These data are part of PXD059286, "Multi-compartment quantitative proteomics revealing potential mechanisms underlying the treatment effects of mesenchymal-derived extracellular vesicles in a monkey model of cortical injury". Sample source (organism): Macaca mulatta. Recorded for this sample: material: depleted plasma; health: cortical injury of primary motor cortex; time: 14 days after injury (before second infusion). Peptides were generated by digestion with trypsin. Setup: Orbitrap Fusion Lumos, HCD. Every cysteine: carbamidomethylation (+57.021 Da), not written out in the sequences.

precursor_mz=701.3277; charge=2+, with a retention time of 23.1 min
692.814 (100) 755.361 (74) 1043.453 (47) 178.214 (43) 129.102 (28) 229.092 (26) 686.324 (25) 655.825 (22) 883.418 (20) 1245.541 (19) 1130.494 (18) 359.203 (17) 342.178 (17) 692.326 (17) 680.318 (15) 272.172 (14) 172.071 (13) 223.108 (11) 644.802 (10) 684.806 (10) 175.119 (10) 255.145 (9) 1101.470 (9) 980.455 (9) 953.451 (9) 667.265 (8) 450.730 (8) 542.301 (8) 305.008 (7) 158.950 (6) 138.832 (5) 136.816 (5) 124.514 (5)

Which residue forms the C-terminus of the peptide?
R (arginine).

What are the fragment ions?
175.12 (y1 +R), 272.17 (y2 +P), 359.20 (y3 +S), 450.73 (y7(2+)), 172.07 (b2 +NG), 229.09 (b3 +G), 342.18 (b4 +L), 1043.45 (b9), 1130.49 (b10 +S), 255.15 (y2-17), 755.36 (y6-17), 883.42 (y7-17), 692.33 (parent-18(2+)), 692.81 (parent-17(2+))

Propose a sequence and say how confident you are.
NGGLCQPCRSPR
Posterior probability: 99%
Next best: none found

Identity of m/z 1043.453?
The identity of the m/z 1043.453 peak is b9: the first 9 residues (NGGLCQPCR), charge 1+.